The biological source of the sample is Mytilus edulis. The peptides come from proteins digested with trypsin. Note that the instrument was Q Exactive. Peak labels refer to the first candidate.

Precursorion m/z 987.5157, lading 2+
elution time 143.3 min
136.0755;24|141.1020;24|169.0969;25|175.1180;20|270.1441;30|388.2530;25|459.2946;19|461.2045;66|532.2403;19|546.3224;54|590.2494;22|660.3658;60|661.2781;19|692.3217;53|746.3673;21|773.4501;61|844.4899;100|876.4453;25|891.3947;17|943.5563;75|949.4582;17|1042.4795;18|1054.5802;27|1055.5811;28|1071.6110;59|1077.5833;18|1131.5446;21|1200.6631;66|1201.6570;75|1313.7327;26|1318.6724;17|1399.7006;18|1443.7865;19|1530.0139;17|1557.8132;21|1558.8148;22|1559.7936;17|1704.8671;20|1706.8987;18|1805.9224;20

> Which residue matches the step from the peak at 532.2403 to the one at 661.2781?
Gap 129.0378: glutamate (E), residue mass 129.0426.

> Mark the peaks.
[(844.4899, "y9"), (1201.6570, "y12 iso1"), (943.5563, "y10"), (461.2045, "internal-PTFD"), (1200.6631, "y12"), (773.4501, "y8"), (660.3658, "y7"), (1071.6110, "y11"), (546.3224, "y6"), (270.1441, "b3"), (1055.5811, "y11-NH3 iso1"), (1054.5802, "y11-NH3"), (1313.7327, "y13"), (388.2530, "y4"), (169.0969, "b2"), (141.1020, "a2"), (1558.8148, "y15 iso1"), (1557.8132, "y15"), (1805.9224, "y17"), (1704.8671, "y16"), (661.2781, "b6"), (459.2946, "y5"), (532.2403, "b5")]

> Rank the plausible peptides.
APTFDELEQVALNSAGALK, 99%

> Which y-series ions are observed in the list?
y4, y5, y6, y7, y8, y9, y10, y11, y12, y13, y15, y16 and y17.

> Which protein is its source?
Uncharacterized protein (MEDL_48881, A0A8S3TYV0), residues 53 to 71.

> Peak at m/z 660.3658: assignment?
The ion observed at m/z 660.3658 is y7. It represents the last 7 residues (NSAGALK), charge 1+.